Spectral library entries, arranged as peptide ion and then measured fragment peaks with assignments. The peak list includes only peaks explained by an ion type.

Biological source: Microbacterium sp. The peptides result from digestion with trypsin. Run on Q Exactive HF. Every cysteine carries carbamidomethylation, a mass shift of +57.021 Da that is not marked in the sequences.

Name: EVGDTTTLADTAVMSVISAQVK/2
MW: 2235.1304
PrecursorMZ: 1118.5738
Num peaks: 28
201.124 200 a_2+
211.108 169 b_2-H2O+
246.182 61 y_2+
256.093 69 GDT-H2O internal
268.129 76 b_3-H2O+
274.103 156 GDT internal
286.141 54 b_3+
374.240 101 y_3+
383.155 72 b_4-H2O+
445.278 158 y_4+
484.200 349 b_5-H2O+
502.218 56 b_5+
532.311 512 y_5+
645.394 318 y_6+
744.455 81 y_7+
799.393 62 b_8-H2O+
817.400 67 b_8+
831.498 249 y_8+
962.533 394 y_9+
1061.599 369 y_10+
1132.639 206 y_11+
1233.682 186 y_12+
1348.718 406 y_13+
1402.740 56 y_14-NH3+
1419.746 601 y_14+
1420.757 999 y_14+ isotope
1532.830 231 y_15+
1633.874 82 y_16+
Conf.: confident, 99%

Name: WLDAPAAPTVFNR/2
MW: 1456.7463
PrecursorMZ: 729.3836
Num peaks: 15
120.081 202 imm. F
141.102 83 AP-CO internal
159.091 486 imm. W
169.097 106 AP internal
175.119 208 y_1+
229.118 70 LD internal
272.175 470 a_2+
300.170 109 b_2+
415.199 264 b_3+
733.396 331 y_6+
804.431 83 y_7+
875.479 88 y_8+
972.524 999 y_9+
1043.553 155 y_10+
1158.596 365 y_11+
Conf.: confident, 99%